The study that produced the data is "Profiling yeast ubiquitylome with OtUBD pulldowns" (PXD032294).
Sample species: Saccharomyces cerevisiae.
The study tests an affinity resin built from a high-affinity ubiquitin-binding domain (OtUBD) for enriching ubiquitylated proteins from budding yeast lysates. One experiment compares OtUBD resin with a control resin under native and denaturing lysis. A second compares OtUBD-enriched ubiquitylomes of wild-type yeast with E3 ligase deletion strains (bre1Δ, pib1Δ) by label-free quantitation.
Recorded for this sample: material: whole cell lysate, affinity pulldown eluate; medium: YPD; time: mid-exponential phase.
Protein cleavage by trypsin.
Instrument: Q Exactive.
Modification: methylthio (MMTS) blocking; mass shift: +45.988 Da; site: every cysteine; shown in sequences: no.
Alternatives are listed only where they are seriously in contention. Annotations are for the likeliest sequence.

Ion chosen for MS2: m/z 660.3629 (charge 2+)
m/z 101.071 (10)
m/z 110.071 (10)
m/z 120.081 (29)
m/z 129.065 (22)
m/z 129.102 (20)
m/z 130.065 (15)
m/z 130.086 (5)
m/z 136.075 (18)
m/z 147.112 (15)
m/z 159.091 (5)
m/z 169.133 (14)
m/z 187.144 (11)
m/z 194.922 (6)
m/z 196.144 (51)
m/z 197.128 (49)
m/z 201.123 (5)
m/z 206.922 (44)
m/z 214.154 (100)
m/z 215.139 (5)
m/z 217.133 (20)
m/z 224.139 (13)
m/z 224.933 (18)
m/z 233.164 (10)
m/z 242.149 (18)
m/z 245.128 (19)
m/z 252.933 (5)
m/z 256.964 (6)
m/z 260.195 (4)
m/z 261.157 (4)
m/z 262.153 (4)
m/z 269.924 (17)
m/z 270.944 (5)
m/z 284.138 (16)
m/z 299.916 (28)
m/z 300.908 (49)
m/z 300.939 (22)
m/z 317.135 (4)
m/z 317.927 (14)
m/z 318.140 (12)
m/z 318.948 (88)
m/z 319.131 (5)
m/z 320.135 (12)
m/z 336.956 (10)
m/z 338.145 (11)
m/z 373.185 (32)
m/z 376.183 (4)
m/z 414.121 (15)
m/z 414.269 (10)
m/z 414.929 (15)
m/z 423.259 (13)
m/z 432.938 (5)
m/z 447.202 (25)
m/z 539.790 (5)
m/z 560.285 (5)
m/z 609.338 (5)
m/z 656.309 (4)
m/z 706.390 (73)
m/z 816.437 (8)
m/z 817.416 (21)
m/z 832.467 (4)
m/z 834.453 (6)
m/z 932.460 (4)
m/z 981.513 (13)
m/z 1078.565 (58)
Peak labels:
147.112  y1
260.195  y2
423.259  y3
609.338  y4
706.390  y5
834.453  y6
981.513  y7
1078.565  y8
539.790  y8^2
242.149  b2
129.102  y1-H2O
130.086  y1-NH3
817.416  y6-NH3
224.139  b2-H2O
101.071  a1
214.154  a2
373.185  int PFQ
447.202  int PWY
560.285  int PWYL
120.081  imm F
136.075  imm Y
159.091  imm W
Best hit: QIPFQPWYLK, very high
Chemical formula: C67H94N14O14
Monoisotopic mass: 1318.7074 Da
Precursor error: +2.9 ppm
Explained intensity: 42%
Bond coverage: 8 of 9
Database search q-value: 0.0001
Source protein: Transmembrane 9 superfamily member 1 (EMP70, P32802)
Protein positions: 515-524
Protein's organism: Saccharomyces cerevisiae
Measured neutral mass: 1318.711 Da
Order not fixed by the main ion series: Q1-I2